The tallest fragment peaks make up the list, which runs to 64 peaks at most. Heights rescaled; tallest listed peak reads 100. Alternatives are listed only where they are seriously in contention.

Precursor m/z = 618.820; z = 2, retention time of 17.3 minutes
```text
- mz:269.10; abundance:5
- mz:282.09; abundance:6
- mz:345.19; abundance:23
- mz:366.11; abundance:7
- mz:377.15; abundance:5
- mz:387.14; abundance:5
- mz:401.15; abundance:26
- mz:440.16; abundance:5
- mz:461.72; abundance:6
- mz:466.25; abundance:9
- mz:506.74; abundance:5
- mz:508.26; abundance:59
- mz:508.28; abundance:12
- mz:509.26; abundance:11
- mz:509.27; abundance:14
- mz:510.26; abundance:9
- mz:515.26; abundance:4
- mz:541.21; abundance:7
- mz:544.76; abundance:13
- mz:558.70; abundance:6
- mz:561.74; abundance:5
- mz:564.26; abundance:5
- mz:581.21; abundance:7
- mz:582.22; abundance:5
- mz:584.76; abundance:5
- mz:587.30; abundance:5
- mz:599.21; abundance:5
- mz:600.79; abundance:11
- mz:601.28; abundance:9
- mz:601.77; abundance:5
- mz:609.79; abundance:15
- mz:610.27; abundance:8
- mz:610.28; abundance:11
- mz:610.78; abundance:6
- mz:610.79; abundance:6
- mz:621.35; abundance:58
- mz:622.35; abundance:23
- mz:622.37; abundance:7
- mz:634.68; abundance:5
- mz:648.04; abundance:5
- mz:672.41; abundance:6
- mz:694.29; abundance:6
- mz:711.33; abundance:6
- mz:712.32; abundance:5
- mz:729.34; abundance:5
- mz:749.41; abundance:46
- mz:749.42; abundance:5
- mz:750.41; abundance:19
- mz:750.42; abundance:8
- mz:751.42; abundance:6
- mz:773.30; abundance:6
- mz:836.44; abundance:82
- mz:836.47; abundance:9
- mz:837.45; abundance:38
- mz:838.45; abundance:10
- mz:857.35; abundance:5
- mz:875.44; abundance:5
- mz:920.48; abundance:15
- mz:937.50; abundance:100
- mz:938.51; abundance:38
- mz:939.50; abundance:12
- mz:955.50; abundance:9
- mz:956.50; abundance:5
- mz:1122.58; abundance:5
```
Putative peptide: GGGQTSQLYAVR - 99%
Modifications: none
Calculated monoisotopic mass: 1235.6258 Da
Intensity explained: 59%
Cleavages seen: 7 of 11
Matched peaks:
345.19,y3
508.26,y4
621.35,y5
749.41,y6
836.44,y7
937.50,y8
1122.58,y10
561.74,y10 2+
401.15,b5
729.34,b8
920.48,y8-NH3
282.09,b4-H2O
599.21,b7-NH3
711.33,b8-H2O
875.44,b9-NH3
609.79,prec-H2O 2+
622.35,y5 M+1
938.51,y8 M+1

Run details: Sample origin: Euglena gracilis. Recorded for this sample: strain: NIES-48; material: cells; treatment: aerobic; medium: nitrogen-free modified Cramer-Myers medium pH 3.5; extract: K-epsilon-GG ubiquitin remnant peptide enrichment; method: timsTOF HT, 60 min gradient, DDA. The peptides result from digestion with trypsin. Fragment masses are of low resolution, good to about 0.5 m/z.